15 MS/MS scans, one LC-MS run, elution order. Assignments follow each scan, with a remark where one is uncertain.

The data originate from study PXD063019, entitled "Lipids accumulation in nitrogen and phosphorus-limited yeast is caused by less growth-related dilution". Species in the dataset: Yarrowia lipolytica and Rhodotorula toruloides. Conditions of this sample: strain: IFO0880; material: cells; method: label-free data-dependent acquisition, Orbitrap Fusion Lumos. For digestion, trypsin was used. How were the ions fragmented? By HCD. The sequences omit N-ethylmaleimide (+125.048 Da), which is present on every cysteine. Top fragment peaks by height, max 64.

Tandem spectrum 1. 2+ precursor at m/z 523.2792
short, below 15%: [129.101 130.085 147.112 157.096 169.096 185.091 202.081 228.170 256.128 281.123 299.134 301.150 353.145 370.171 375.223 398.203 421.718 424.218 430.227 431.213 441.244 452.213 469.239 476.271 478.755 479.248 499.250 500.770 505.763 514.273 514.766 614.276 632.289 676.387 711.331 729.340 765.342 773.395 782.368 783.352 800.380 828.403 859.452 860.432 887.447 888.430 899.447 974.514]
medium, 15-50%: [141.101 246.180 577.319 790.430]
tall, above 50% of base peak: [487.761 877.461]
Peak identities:
y1 147.112
y2 246.180
y3 375.223
y4 476.271
y9 974.514
y9²⁺ 487.761
b5 441.244
b8 800.380
b9 899.447
y1-H2O 129.101
y1-NH3 130.085
y2-H2O 228.170
y9-H2O²⁺ 478.755
y9-NH3²⁺ 479.248
b5-NH3 424.218
b8-H2O 782.368
b8-NH3 783.352
precursor-H2O²⁺ 514.273
precursor-NH3²⁺ 514.766
Candidate peptides:
1. AAANLETEVK - confident, 99%

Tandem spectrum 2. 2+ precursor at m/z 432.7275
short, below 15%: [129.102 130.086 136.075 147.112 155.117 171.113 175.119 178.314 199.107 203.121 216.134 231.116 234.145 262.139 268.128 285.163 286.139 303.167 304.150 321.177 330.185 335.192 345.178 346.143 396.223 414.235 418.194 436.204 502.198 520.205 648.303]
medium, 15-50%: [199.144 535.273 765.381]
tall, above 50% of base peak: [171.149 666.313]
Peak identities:
y1 147.112
y2 234.145
y3 321.177
y4 436.204
y5 535.273
y6 666.313
y7 765.381
b2 199.144
b3 330.185
y1-H2O 129.102
y1-NH3 130.086
y2-H2O 216.134
y3-H2O 303.167
y3-NH3 304.150
y4-H2O 418.194
y6-H2O 648.303
a2 171.149
internal-VM-CO 203.121
internal-VM 231.116
internal-MVD 346.143
Candidate peptides:
1. VVMVDSSK - confident, 99%

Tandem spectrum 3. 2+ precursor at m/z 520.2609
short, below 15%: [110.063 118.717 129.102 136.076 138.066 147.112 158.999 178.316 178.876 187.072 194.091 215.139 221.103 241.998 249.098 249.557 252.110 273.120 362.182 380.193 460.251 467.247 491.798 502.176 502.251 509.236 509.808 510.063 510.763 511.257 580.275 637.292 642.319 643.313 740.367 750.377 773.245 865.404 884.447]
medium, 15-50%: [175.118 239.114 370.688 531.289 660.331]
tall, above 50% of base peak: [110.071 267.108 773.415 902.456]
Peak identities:
y1 175.118
y4 460.251
y5 531.289
y6 660.331
y7 773.415
y8 902.456
b2 267.108
b3 380.193
b4 509.236
b5 580.275
b6 637.292
b7 750.377
b8 865.404
y2-NH3 273.120
y6-H2O 642.319
y8-H2O 884.447
b2-H2O 249.098
b3-H2O 362.182
a2 239.114
precursor-H2O²⁺ 511.257
immonium H 110.071
Candidate peptides:
1. HEIEAGLDR - confident, 99%

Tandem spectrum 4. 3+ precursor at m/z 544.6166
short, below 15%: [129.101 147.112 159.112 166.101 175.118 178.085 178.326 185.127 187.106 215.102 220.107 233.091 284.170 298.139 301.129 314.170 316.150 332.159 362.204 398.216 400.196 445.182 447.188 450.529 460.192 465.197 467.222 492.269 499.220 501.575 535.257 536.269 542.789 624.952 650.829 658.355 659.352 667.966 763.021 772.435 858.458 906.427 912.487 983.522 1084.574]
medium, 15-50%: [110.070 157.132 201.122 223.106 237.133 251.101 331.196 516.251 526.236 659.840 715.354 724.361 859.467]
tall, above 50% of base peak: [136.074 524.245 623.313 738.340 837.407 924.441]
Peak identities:
y1 147.112
y4 362.204
y9 912.487
y10 983.522
y10²⁺ 492.269
y11 1084.574
y11²⁺ 542.789
y13²⁺ 659.840
y14²⁺ 724.361
b2 185.127
b3 314.170
y1-H2O 129.101
y2-NH3 187.106
y13-H2O²⁺ 650.829
y14-H2O²⁺ 715.354
b10-NH3²⁺ 535.257
a2 157.132
immonium H 110.070
immonium Y 136.074
Candidate peptides:
1. ALEAYTATHQALASGK - fairly confident, 90%
Looks chimeric with: YSVDVGYER, 2+, precursor 544.26. Ions: y1 175.118, b2 251.101, b4 465.197, y3 467.222, y4 524.245, y5 623.313, y6 738.340, y7 837.407, y8 924.441

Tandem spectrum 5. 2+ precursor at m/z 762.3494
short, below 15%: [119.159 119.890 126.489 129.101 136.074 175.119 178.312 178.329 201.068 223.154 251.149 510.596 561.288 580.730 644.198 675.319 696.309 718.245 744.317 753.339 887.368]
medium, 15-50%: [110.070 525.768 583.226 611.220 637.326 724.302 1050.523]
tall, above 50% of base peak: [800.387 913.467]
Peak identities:
y1 175.119
y5 637.326
y6 800.387
y7 913.467
y8 1050.523
y8²⁺ 525.768
y9²⁺ 561.288
y10²⁺ 675.319
b5 611.220
b6 724.302
b7 887.368
a5 583.226
a6 696.309
precursor-H2O²⁺ 753.339
internal-HI-CO 223.154
internal-HI 251.149
immonium H 110.070
immonium Y 136.074
Candidate peptides:
1. SSCAHIYPTTYR - confident, 99%

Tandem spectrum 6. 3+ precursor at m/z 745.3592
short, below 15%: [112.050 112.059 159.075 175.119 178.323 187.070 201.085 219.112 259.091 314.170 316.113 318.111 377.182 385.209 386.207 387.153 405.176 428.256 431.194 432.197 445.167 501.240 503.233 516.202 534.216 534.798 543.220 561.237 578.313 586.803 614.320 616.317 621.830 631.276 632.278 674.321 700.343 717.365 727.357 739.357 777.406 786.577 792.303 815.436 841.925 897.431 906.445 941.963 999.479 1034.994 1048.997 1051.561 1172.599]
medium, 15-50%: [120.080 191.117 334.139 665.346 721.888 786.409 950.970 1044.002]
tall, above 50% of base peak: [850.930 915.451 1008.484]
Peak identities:
y1 175.119
y8 815.436
y10²⁺ 534.798
y11²⁺ 578.313
y12²⁺ 621.830
y13²⁺ 665.346
y14²⁺ 721.888
y15²⁺ 786.409
y16²⁺ 850.930
y17²⁺ 915.451
y18²⁺ 950.970
y19²⁺ 1008.484
y20²⁺ 1044.002
b2 219.112
b3 334.139
b4 405.176
b5 534.216
b7 792.303
y6-NH3 614.320
y10-NH3 1051.561
y15-H2O²⁺ 777.406
y16-H2O²⁺ 841.925
y17-H2O²⁺ 906.445
y18-H2O²⁺ 941.963
y19-H2O²⁺ 999.479
y20-H2O²⁺ 1034.994
a2 191.117
a4 377.182
precursor-H2O³⁺ 739.357
internal-SA 159.075
internal-AD 187.070
internal-AE 201.085
internal-EE 259.091
internal-DAE 316.113
internal-ADAE 387.153
immonium F 120.080
Candidate peptides:
1. FADAEEELSSSPRPSAAVNTR - confident, 99%

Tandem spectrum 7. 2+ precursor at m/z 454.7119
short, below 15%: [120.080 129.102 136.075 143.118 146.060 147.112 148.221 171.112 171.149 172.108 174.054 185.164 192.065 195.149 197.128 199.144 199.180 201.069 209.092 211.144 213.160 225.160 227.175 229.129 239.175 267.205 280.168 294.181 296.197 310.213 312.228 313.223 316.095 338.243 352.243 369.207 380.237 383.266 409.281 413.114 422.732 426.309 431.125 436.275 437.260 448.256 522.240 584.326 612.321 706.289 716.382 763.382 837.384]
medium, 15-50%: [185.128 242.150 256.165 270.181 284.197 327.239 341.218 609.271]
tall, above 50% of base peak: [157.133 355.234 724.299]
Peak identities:
y1 147.112
y2 294.181
y3 522.240
y4 609.271
y5 724.299
y6 837.384
b2 185.128
y1-H2O 129.102
y5-H2O 706.289
a2 157.133
internal-DSC-H2O 413.114
internal-DSC 431.125
immonium F 120.080
Candidate peptides:
1. AIDSCFK - confident, 99%

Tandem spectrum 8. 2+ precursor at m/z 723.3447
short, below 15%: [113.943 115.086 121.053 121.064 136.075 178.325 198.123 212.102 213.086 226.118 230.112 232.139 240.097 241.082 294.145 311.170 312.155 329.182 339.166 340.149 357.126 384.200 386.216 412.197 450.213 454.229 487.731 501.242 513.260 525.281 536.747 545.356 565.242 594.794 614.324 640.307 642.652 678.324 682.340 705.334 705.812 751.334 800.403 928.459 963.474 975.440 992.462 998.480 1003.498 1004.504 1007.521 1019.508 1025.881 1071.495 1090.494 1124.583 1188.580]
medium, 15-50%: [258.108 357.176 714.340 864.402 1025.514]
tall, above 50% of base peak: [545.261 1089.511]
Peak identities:
y2 232.139
y4 450.213
y5 565.242
y6 678.324
y7 864.402
y8 992.462
y9 1089.511
y9²⁺ 545.261
y10 1188.580
y10²⁺ 594.794
b2 258.108
b3 357.176
b4 454.229
y4-CH4SO 386.216
y5-CH4SO 501.242
y6-CH4SO 614.324
y7-CH4SO 800.403
y8-CH4SO 928.459
y8-NH3 975.440
y8-H2O²⁺ 487.731
y9-CH4SO 1025.514
y9-H2O 1071.495
y9-CH4SO²⁺ 513.260
y9-NH3²⁺ 536.747
y10-CH4SO 1124.583
b2-H2O 240.097
b2-NH3 241.082
b3-H2O 339.166
b3-NH3 340.149
b6-NH3 751.334
a2 230.112
a3 329.182
precursor-H2O²⁺ 714.340
internal-PQ-CO 198.123
internal-PQ 226.118
internal-PQW 412.197
internal-PQWL 525.281
internal-PQWLD 640.307
Candidate peptides:
1. QEVPQWLDAM(+15.99)GR - confident, 99%

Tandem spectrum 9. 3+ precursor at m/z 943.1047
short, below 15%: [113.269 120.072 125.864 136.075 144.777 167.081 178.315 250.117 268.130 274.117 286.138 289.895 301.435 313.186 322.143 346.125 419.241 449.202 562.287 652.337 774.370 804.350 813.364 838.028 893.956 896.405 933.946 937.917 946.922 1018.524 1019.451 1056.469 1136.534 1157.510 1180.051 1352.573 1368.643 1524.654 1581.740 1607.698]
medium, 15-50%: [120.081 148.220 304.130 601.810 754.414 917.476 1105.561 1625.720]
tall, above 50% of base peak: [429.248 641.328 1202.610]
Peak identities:
y4 429.248
y6 641.328
y7 754.414
y8 917.476
y9 1018.524
y10 1105.561
y11 1202.610
y11²⁺ 601.810
y12²⁺ 652.337
y14²⁺ 774.370
y23²⁺ 1180.051
b3 322.143
b11 1136.534
b15 1524.654
b16 1625.720
b16²⁺ 813.364
b3-H2O 304.130
b16-H2O 1607.698
b16-H2O²⁺ 804.350
b18-H2O²⁺ 896.405
b19-H2O²⁺ 946.922
internal-DET 346.125
internal-PSTYI 562.287
immonium F 120.081
immonium Y 136.075
Candidate peptides:
1. SSFFTGSAHTLGSDETPSTYIPDPNAK - fairly confident, 90%

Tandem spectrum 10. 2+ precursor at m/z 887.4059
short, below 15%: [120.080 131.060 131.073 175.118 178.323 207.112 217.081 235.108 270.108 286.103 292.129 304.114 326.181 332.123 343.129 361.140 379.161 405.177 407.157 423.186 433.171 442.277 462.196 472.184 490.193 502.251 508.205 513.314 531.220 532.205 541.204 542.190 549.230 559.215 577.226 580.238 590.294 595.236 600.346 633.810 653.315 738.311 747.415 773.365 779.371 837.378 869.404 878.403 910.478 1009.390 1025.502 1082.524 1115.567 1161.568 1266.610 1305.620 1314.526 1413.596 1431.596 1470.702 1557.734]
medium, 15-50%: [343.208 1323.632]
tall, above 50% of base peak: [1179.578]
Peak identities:
y1 175.118
y3 343.208
y4 442.277
y5 513.314
y6 600.346
y7 747.415
y8 910.478
y9 1025.502
y10 1082.524
y11 1179.578
y11²⁺ 590.294
y12 1266.610
y12²⁺ 633.810
y13 1323.632
y14 1470.702
y15 1557.734
y15²⁺ 779.371
b2 217.081
b3 304.114
b5 508.205
b6 595.236
b14 1431.596
y3-NH3 326.181
y11-H2O 1161.568
y13-H2O 1305.620
y13-H2O²⁺ 653.315
b3-H2O 286.103
b4-H2O 433.171
b5-H2O 490.193
b6-H2O 577.226
b10-H2O 1009.390
b13-H2O 1314.526
b14-H2O 1413.596
precursor-H2O²⁺ 878.403
internal-SF-CO 207.112
internal-SF 235.108
internal-PGD 270.108
internal-SFG 292.129
internal-SFGS 379.161
internal-DSFG 407.157
internal-PGDYF 580.238
immonium F 120.080
Candidate peptides:
1. TDSFGSPGDYFSAVPAR - confident, 99%

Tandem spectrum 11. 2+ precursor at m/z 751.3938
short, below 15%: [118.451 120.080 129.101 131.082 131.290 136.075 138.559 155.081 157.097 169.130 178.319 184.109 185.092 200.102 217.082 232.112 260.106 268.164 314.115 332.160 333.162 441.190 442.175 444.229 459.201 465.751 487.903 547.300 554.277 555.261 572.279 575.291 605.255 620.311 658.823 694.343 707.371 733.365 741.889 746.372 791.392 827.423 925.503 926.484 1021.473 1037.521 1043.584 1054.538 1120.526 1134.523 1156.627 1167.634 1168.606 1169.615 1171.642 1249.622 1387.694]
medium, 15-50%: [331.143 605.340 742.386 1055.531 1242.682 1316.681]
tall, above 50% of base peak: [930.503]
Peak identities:
y5 605.340
y8 930.503
y8²⁺ 465.751
y9 1043.584
y10 1171.642
y11 1242.682
b2 260.106
b3 331.143
b4 459.201
b5 572.279
b3-NH3 314.115
b4-H2O 441.190
b4-NH3 442.175
b5-H2O 554.277
b5-NH3 555.261
a2 232.112
precursor-H2O²⁺ 742.386
internal-AQ 200.102
internal-MAQL 444.229
immonium Y 136.075
Candidate peptides:
1. QMAQLPLDPVYAR - fairly confident, 90%

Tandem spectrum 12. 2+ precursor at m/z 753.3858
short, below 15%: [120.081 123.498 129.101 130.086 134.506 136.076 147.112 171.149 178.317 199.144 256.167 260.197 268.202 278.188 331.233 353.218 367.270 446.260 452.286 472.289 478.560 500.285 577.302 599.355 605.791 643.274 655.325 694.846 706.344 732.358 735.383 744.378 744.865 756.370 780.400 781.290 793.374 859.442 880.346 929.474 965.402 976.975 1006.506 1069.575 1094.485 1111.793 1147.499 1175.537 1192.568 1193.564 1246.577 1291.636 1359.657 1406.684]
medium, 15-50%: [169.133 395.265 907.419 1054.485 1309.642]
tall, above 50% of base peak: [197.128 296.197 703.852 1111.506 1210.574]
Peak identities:
y1 147.112
y2 260.197
y3 331.233
y4 446.260
y5 577.302
y6 706.344
y7 793.374
y8 907.419
y9 1054.485
y10 1111.506
y11 1210.574
y11²⁺ 605.791
y12 1309.642
y12²⁺ 655.325
y13 1406.684
y13²⁺ 703.852
b2 197.128
b3 296.197
b4 395.265
b5 452.286
b6 599.355
b9 929.474
b11 1175.537
b12 1246.577
b13 1359.657
y1-H2O 129.101
y1-NH3 130.086
y10-NH3 1094.485
y11-H2O 1192.568
y12-H2O 1291.636
y13-H2O²⁺ 694.846
b3-H2O 278.188
a2 169.133
a3 268.202
a4 367.270
precursor-H2O²⁺ 744.378
internal-VV-CO 171.149
internal-VV 199.144
internal-VVG 256.167
internal-PVVG 353.218
internal-PVVGF 500.285
immonium F 120.081
y11-H2O M+1 1193.564
Candidate peptides:
1. VPVVGFNSEMDALK - confident, 99%

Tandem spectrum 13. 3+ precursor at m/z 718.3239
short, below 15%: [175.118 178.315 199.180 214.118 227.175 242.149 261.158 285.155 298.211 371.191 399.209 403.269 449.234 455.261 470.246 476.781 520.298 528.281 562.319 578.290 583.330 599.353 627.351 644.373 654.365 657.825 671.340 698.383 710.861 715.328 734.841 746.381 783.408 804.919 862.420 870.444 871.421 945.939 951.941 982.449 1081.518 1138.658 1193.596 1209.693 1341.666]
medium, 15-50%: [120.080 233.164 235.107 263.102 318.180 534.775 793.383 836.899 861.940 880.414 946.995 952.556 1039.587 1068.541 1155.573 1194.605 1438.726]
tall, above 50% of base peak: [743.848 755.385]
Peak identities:
y3 261.158
y5 449.234
y6 562.319
y12²⁺ 657.825
y14²⁺ 743.848
y15²⁺ 793.383
y16²⁺ 836.899
y17²⁺ 880.414
y18²⁺ 945.939
b2 263.102
y8-NH3²⁺ 399.209
y14-H2O²⁺ 734.841
a2 235.107
immonium F 120.080
Candidate peptides:
1. DFMSSVGDFEHSH(+15.99)VLSTGGK - tentative, 50%
2. DFMSSVGDFEH(+15.99)SHVLSTGGK - tentative, 50%
Looks chimeric with: FLGLNVAPSVSPTSEALASHR, 3+, precursor 718.38. Ions: y1 175.118, b3 318.180, y4 470.246, y5 583.330, b6 644.373, y6 654.365, y7 783.408, y8 870.444, y10 1068.541, y11 1155.573, y13 1341.666, y14 1438.726

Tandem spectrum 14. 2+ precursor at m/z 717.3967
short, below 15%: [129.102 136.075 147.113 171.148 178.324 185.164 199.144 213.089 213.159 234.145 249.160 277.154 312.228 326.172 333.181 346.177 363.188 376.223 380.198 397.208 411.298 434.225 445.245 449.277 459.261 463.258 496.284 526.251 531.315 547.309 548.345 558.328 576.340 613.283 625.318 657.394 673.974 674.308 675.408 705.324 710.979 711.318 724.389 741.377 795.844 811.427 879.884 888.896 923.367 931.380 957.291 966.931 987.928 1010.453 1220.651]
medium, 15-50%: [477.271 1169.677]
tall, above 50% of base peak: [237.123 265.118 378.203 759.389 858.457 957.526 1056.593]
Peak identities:
y1 147.113
y2 234.145
y3 363.188
y4 434.225
y5 547.309
y7 759.389
y7²⁺ 380.198
y8 858.457
y9 957.526
y10 1056.593
y11 1169.677
b2 265.118
b3 378.203
b4 477.271
b5 576.340
b6 675.408
y1-H2O 129.102
y7-H2O 741.377
b4-H2O 459.261
b5-H2O 558.328
b6-H2O 657.394
a2 237.123
a4 449.277
a5 548.345
internal-VV-CO 171.148
internal-LV-CO 185.164
internal-VV 199.144
internal-PD 213.089
internal-LV 213.159
internal-YL-CO 249.160
internal-YL 277.154
internal-LVV 312.228
internal-PDI 326.172
internal-YLV 376.223
internal-PDIA 397.208
internal-LVVV 411.298
internal-PDIAE 526.251
internal-PDIAES 613.283
immonium Y 136.075
Candidate peptides:
1. TYLVVVPDIAESK - confident, 99%

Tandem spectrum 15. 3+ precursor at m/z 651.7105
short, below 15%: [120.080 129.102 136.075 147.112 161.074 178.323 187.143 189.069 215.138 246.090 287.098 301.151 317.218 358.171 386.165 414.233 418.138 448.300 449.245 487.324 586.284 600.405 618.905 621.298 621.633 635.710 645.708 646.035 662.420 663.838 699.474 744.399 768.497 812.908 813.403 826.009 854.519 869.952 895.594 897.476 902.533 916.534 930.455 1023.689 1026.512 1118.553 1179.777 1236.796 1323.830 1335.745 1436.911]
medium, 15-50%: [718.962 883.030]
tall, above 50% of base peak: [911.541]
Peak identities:
y1 147.112
y3 317.218
y5 487.324
y6 600.405
y7 699.474
y9 895.594
y9²⁺ 448.300
y10 1023.689
y12 1179.777
y13 1236.796
y13²⁺ 618.905
y14 1323.830
y14²⁺ 662.420
y15 1436.911
y15²⁺ 718.962
y16²⁺ 768.497
y17²⁺ 826.009
y18²⁺ 854.519
y19²⁺ 883.030
y20²⁺ 911.541
b2 189.069
b3 246.090
b5 418.138
y1-H2O 129.102
y20-H2O²⁺ 902.533
a2 161.074
precursor-H2O³⁺ 645.708
precursor-NH3³⁺ 646.035
internal-GGGD 287.098
internal-SGGV 301.151
Candidate peptides:
1. MGGGDVLSGGVKPVVLGIGLK - confident, 99%